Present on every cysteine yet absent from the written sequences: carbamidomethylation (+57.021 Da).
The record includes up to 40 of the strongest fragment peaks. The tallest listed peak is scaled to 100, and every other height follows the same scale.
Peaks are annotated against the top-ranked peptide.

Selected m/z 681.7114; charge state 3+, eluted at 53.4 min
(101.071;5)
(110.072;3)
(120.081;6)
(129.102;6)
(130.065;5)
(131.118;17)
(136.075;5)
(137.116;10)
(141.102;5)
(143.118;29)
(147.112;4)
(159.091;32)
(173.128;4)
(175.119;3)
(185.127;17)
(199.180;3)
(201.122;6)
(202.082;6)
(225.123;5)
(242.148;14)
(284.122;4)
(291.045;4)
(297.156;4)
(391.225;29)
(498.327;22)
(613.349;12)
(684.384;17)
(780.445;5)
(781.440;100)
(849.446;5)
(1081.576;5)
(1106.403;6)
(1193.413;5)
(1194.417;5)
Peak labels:
185.127,y1 +R(+10)
498.327,y4 +SLI
613.349,y5 +D
684.384,y6 +A
781.440,y7 +P
391.225,y7^2
1081.576,y10 +SNV
242.148,b2 +LQ
849.446,b7
225.123,b2-NH3
173.128,int(IS-CO)
201.122,int(IS)
202.082,int(SN)
284.122,int(PAD)
101.071,Imm-Q
First choice: LQNEDK(+8)IISNVPADSLIR(+10), probability 90%
Mods: a heavy SILAC label on K6 and a heavy SILAC label on R18; Molecular formula: C75[13C]12H149N19[15N]6O30; Mass error: -0.2 ppm; Matched intensity: 61%; Cleavages seen: 8 of 17; Organism: Homo sapiens; Order not fixed by the main ion series: L1-Q2, N3-I7, S9-V11, S15-I17

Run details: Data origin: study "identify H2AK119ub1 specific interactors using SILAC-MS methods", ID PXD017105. The material is from Homo sapiens. Experimental condition: strain: HEK293T; material: nuclear extract pull-down; extract: mononucleosome pull-down, in-gel digest; bait: H2AK119ub1 mononucleosome and unmodified H2A mononucleosome mixed. Proteolysis was carried out with trypsin. MS2 spectra: HCD, acquired on Q Exactive.